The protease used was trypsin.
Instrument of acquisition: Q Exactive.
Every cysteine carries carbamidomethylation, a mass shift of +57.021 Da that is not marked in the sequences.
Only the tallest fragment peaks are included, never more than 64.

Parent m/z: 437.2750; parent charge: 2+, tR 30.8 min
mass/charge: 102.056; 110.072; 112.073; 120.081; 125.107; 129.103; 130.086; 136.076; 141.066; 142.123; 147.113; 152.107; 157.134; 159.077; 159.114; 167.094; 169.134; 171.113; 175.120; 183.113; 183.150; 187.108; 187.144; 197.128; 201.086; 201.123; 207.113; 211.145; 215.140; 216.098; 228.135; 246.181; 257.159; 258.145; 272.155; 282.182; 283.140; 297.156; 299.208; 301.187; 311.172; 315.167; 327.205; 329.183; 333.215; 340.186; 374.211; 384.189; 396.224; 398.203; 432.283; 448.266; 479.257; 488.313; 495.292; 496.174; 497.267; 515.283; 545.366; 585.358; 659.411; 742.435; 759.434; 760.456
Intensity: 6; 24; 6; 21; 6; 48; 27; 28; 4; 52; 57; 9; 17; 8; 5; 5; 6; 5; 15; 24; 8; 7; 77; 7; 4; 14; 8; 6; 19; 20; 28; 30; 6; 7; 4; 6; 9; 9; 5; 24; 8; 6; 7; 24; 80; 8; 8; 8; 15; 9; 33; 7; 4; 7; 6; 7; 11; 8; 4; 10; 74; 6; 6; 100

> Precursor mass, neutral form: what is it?
Evaluating 2 × (m/z − 1.00728) gives 872.535 Da.

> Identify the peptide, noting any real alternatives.
ITGGLVSVK
Probability correct: 0.99

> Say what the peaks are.
y8: 760.456
y3: 333.215
a2: 187.144
y7: 659.411
y1: 147.113
y1-H2O: 129.103
y4: 432.283
y2: 246.181
int. GGL: 228.135
y1-NH3: 130.086
a4: 301.187
b4: 329.183
int. TGG: 216.098
b2: 215.140
y6-NH3: 585.358
b4-H2O: 311.172
int. TG: 159.077
int. VS: 187.108
int. GGLV: 327.205
b2-H2O: 197.128
int. GL: 171.113
int. VS-CO: 159.114
y5: 545.366
int. TG-H2O: 141.066

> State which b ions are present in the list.
b2 and b4.

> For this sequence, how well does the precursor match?
Using the theoretical m/z of 437.2738, one obtains an error of +2.7 ppm.

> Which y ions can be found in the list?
y1, y2, y3, y4, y5, y7 and y8.

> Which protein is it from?
Dicarboxylate transporter periplasmic dicarboxylate-binding protein (TPE_0280, S6A2L2, Treponema pedis), residues 52 to 60.